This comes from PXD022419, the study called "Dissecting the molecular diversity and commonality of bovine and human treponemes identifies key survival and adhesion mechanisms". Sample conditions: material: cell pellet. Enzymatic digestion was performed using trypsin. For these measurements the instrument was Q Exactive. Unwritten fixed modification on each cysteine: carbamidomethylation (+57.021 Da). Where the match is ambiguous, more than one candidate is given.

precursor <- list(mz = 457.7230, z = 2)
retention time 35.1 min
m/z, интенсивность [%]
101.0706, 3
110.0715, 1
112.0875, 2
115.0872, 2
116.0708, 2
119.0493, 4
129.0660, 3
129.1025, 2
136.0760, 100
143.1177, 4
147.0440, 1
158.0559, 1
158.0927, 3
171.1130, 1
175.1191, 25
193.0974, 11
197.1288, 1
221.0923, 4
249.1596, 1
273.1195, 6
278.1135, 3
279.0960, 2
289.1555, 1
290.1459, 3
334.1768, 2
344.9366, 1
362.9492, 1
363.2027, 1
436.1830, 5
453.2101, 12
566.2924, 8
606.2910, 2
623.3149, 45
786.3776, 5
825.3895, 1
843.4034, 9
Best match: AGYGLYDR
Reliability: 99%
Chemical formula: C41H59N11O13 | Intensity explained: 92% | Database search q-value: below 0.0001 | Protein match: Mannonate dehydratase (uxuA, A0A0B7H3E3) | Position in protein: 330-337 | Precursor neutral mass: 913.431 Da | Order taken from the database: none
Fragment ions: 136.08 -> immonium Y | 623.31 -> y(5)+ | 175.12 -> y(1)+ | 453.21 -> y(3)+ | 193.10 -> int(GY-CO) | 843.40 -> y(7)+ | 566.29 -> y(4)+ | 273.12 -> y(2)-NH3+ | 786.38 -> y(6)+ | 436.18 -> y(3)-NH3+ | 143.12 -> int(GL-CO) | 221.09 -> int(GY) | 129.07 -> b(2)+ | 101.07 -> a(2)+ | 290.15 -> y(2)+ | 278.11 -> int(GYG) | 158.09 -> y(1)-NH3+ | 606.29 -> y(5)-NH3+ | 279.10 -> int(YD) | 112.09 -> immonium R-NH3 | 334.18 -> int(YGL) | 825.39 -> y(7)-H2O+ | 171.11 -> int(GL)